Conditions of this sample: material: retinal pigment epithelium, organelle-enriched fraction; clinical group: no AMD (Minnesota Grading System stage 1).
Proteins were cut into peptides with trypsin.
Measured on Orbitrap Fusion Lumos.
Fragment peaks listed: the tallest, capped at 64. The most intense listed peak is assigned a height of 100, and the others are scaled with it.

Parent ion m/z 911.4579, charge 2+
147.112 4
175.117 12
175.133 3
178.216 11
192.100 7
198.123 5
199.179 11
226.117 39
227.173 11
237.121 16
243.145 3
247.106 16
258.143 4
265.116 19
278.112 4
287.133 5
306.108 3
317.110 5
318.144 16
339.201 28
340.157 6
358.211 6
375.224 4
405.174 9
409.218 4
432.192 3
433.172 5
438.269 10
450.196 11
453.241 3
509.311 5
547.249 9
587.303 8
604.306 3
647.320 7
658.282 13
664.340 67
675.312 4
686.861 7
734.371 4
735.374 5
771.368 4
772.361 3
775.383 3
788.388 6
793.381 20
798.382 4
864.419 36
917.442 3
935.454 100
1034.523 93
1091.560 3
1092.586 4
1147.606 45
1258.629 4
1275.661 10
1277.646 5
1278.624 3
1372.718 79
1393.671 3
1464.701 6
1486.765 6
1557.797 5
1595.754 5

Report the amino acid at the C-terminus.
R, that is, arginine.

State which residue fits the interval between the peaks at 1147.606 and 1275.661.
Subtraction gives 128.055, which matches the residue mass of glutamine (Q) (128.059).

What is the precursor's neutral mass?
1820.901 Da, obtained as 2 × (m/z − 1.00728).

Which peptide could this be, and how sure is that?
  YTANPQLVAAEPSASFR	very high

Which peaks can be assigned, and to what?
y1 (175.117); y3 (409.218); y6 (664.340); y7 (793.381); y8 (864.419); y9 (935.454); y10 (1034.523); y11 (1147.606); y12 (1275.661); y13 (1372.718); y13++ (686.861); y14 (1486.765); y15 (1557.797); b2 (265.116); b4 (450.196); b5 (547.249); b6 (675.312); b7 (788.388); y9-H2O (917.442); y12-NH3 (1258.629); y14-NH3++ (735.374); b2-H2O (247.106); b3-H2O (318.144); b4-NH3 (433.172); b6-NH3 (658.282); b7-NH3 (771.368); a2 (237.121); internal-PQ-CO (198.123); internal-PQ (226.117); internal-TAN (287.133); internal-PQL (339.201); internal-PQLV (438.269); internal-NPQL (453.241)

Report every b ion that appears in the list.
b2, b4, b5, b6 and b7.

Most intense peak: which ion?
The peak at m/z 935.454 comes from y9, that is, the last 9 residues (AAEPSASFR), charge 1+.

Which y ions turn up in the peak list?
y1, y3, y6, y7, y8, y9, y10, y11, y12, y13, y14 and y15.